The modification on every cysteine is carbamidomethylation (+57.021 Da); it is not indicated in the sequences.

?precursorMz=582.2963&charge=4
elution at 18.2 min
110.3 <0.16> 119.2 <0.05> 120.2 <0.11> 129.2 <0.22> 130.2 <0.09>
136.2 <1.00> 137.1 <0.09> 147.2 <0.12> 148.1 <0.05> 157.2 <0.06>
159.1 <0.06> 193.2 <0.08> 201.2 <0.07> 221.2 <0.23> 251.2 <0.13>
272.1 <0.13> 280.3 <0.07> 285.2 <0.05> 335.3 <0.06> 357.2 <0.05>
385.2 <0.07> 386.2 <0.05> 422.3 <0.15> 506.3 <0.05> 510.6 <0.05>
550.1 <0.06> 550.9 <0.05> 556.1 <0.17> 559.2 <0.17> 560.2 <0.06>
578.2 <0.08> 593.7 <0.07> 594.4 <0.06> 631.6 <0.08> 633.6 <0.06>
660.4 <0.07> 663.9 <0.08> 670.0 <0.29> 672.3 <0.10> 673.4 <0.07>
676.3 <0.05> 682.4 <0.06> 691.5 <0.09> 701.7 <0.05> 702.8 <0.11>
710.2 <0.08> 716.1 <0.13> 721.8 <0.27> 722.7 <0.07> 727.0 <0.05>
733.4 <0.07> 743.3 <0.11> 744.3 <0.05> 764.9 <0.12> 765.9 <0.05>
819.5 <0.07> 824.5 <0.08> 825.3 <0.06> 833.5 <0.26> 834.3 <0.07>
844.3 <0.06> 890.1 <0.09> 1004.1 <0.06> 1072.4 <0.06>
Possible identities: {"YGVDLIHFTHANNTAIHSSTK": 0.99}
Monoisotopic mass: 2325.1502 Da | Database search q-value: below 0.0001 | Protein match: WD repeat-containing protein 82 (Wdr82, Q9VLN1)
Fragment annotation: 110.3 (imm. H); 120.2 (imm. F); 129.2 (y1-H2O); 136.2 (imm. Y); 147.2 (y1); 193.2 (a2); 221.2 (b2); 335.3 (y3); 422.3 (y4); 556.1 (y15(3+)); 559.2 (y5); 560.2 (y5+i); 670.0 (y18(3+)); 672.3 (y6); 691.5 (y13(2+)); 702.8 (y19(3+)); 743.3 (y7); 744.3 (y7+i); 764.9 (y14(2+)); 833.5 (y15(2+)); 890.1 (y16(2+)); 1004.1 (y18(2+))

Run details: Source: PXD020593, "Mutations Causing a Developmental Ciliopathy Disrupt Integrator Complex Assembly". Organisms in this study: Drosophila melanogaster and Homo sapiens. Experimental condition: strain: S2. The protease here was trypsin. The instrument was Orbitrap Fusion. Low-resolution MS/MS; allow 0.5 m/z on fragment masses.